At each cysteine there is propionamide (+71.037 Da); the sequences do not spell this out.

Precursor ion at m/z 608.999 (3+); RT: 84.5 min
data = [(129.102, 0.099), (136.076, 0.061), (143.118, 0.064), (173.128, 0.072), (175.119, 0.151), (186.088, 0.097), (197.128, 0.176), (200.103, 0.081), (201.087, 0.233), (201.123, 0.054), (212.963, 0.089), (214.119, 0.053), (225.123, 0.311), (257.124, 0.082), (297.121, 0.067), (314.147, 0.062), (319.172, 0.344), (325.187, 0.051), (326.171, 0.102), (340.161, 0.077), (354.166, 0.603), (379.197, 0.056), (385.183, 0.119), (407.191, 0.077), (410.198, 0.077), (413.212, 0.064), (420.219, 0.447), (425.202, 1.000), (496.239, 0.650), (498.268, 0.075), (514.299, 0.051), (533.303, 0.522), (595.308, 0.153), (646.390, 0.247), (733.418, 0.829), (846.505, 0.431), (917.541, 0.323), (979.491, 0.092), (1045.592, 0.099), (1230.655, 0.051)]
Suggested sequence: [Gln->pyro-Glu]-QLEAAVGGAQALSLLTGSR
Assignment confidence: very strong, 99%
Modifications: cyclisation to pyroglutamate on the N-terminus | Chemical formula: C78H133N23O27 | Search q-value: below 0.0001 | Protein match: Xylulose kinase (XYLB, Q3SYZ6) | Position in protein: 148-166 | Taxon: Bos taurus | Observed mass: 1823.975 Da | Stretches of unproven order: Q1-L2, G7-A9, G17-S18
Peak labels: 175.119 is y1; 319.172 is y3; 420.219 is y4; 533.303 is y5; 646.390 is y6; 733.418 is y7; 846.505 is y8; 917.541 is y9; 1045.592 is y10; 225.123 is b2; 354.166 is b3; 425.202 is b4; 496.239 is b5; 595.308 is b6; 979.491 is b11; 514.299 is y10-H2O++; 407.191 is b4-H2O; 197.128 is a2; 326.171 is a3; 173.128 is LS-CO internal; 186.088 is GGA internal; 200.103 is AQ internal; 201.087 is EA internal; 201.123 is LS internal; 214.119 is VGG internal; 257.124 is GAQ internal; 314.147 is GGAQ internal

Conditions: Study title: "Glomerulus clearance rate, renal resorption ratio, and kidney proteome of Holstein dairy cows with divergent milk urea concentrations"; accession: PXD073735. The sample comes from Bos taurus. Proteolysis: trypsin. MS/MS acquired on Q Exactive HF.